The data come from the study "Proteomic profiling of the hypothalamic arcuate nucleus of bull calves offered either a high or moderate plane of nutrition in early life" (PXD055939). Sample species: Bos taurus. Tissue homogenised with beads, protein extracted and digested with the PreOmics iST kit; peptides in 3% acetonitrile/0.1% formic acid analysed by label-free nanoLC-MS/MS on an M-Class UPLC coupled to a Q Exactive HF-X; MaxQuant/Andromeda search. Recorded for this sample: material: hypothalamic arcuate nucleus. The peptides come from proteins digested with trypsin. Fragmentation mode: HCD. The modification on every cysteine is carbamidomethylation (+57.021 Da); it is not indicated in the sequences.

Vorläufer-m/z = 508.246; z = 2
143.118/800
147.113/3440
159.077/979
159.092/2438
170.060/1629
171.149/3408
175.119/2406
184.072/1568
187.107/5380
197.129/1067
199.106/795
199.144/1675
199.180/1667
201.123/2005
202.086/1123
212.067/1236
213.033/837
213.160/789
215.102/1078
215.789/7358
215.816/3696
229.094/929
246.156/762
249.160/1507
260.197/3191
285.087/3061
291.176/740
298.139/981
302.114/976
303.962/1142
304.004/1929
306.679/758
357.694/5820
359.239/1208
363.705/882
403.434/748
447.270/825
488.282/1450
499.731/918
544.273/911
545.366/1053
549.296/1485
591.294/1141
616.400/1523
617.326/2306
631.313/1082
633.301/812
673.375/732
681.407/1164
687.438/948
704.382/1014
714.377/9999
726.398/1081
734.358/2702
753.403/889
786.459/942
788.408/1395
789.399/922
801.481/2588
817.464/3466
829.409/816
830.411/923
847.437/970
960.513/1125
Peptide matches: {"WDPEELAR": "99%"}
Formula: C45H66N12O15
Monoisotopic mass: 1014.4771 Da
Matched intensity: 25%
Observed mass: 1014.477 Da
Fragment annotation:
175.119	y1
246.156	y2
359.239	y3
488.282	y4
617.326	y5
714.377	y6
357.694	y6++
829.409	y7
302.114	b2
499.731	precursor-NH3++
159.092	imm W